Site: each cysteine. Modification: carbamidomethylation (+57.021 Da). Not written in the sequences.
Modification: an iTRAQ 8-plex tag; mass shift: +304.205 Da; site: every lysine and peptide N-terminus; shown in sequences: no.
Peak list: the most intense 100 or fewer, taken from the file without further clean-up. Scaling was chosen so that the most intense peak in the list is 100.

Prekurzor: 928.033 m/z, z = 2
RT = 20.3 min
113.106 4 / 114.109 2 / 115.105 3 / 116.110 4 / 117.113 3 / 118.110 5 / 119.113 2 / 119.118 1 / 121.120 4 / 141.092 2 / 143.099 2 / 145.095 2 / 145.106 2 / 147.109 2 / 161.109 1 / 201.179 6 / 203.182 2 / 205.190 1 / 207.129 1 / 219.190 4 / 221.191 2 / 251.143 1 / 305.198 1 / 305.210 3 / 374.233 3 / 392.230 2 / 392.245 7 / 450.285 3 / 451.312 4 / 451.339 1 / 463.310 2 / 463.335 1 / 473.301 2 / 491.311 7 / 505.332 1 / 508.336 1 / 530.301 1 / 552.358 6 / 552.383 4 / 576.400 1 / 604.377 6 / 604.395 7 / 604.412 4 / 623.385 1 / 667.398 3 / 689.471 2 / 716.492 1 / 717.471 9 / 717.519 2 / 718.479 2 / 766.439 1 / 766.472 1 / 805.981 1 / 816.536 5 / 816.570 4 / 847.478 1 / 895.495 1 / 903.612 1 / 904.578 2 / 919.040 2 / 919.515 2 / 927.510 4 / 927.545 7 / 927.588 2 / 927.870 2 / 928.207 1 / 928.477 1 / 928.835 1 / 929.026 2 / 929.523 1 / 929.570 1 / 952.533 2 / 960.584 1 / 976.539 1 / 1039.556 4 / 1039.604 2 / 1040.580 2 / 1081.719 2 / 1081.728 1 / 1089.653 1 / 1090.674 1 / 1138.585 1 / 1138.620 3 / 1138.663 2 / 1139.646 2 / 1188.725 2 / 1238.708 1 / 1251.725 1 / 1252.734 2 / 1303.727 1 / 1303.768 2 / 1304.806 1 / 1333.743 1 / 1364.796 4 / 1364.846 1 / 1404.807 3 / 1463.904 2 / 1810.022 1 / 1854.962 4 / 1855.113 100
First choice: SVLIVSGEVDTK, probability 0.99
Modifications: only the fixed ones; Chemical formula: C68[13C]14H143N19[15N]2O26; Monoisotopic mass: 1854.0924 Da; Cleavages seen: 11 of 11; Protein match: Mitochondrial outer membrane protein porin (Ahy_B05g079689, A0A444ZAL2); Position in protein: 287-298; Species: Arachis hypogaea; Precursor neutral mass: 1854.051 Da
Peak annotations:
y1	451.312
y2	552.358
y3	667.398
y4	766.472
y5	895.495
y6	952.533
y7	1039.556
y8	1138.620
y9	1251.725
y10	1364.796
b1	392.245
b2	491.311
b3	604.395
b4	717.471
b5	816.536
b8	1089.653
b9	1188.725
b10	1303.727
b11	1404.807
b2-H2O	473.301
a2	463.310
a3	576.400
precursor-H2O^2	919.040
precursor	1855.113
reporter ion	113.106
reporter ion	114.109
reporter ion	115.105
reporter ion	116.110
reporter ion	117.113
reporter ion	118.110
reporter ion	119.113
reporter ion	119.118
reporter ion	121.120
b4 M+1	718.479

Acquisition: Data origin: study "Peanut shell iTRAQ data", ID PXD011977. The material is from Arachis hypogaea. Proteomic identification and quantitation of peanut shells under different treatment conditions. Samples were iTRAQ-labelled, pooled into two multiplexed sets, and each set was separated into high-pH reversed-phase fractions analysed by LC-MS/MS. Proteins were subjected to digestion with trypsin. Data were collected on TripleTOF 5600.